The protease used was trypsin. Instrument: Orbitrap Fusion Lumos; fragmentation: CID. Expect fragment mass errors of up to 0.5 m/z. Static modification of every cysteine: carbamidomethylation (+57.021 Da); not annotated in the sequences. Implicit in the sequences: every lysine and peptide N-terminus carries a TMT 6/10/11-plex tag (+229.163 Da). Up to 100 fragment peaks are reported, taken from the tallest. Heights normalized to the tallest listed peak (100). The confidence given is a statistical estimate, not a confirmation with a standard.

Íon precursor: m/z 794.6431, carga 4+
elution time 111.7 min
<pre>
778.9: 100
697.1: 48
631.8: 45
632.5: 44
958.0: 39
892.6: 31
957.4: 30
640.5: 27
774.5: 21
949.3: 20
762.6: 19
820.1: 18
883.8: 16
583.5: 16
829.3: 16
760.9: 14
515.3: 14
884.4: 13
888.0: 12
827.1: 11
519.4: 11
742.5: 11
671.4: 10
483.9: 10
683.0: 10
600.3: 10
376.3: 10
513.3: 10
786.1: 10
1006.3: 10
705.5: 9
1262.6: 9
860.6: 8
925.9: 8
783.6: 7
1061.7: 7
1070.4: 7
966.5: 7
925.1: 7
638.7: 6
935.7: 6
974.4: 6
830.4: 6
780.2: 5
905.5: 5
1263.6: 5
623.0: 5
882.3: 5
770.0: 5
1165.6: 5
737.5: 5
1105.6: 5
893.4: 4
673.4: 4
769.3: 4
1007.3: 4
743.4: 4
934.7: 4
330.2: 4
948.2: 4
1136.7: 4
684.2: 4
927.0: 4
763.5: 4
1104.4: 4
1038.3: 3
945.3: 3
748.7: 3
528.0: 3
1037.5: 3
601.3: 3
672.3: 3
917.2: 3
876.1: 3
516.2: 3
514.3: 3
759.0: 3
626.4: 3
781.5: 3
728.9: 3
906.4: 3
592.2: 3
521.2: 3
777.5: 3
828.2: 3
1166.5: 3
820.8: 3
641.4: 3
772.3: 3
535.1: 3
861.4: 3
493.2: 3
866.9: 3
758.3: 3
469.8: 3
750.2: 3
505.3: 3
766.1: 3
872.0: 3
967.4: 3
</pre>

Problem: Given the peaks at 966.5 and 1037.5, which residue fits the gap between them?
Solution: A difference of 71.0 is observed; it matches alanine (A), residue mass 71.0.

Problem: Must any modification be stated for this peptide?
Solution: Yes, oxidation on M14.

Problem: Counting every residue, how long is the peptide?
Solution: 23 residues in total.

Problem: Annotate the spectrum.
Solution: y1+ at 376.3; y2+ at 513.3; y3+ at 600.3; y4+ at 671.4; y5+ at 742.5; y6+ at 905.5; y9+ at 1262.6; y9++ at 631.8; y10++ at 705.5; y12++ at 827.1; y13++ at 892.6; y20+++ at 888.0; b3+ at 515.3; b5+ at 829.3; b6+ at 966.5; b6++ at 483.9; b7+ at 1037.5; b7++ at 519.4; b9++ at 640.5; b10++ at 697.1; b11++ at 762.6; b12++ at 820.1; b14++ at 957.4; b8++ or y8++ at 583.5; y15++ or b15++ at 1006.3; y2+ 13C at 514.3; b3+ 13C at 516.2; y3+ 13C at 601.3; y4+ 13C at 672.3; y5+ 13C at 743.4; b5+ 13C at 830.4; y6+ 13C at 906.4; b6+ 13C at 967.4; y9+ 13C at 1263.6

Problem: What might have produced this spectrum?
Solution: IGDWQHAQNIMDQM[Oxidation]PPYYAASHK
Confidence: 99%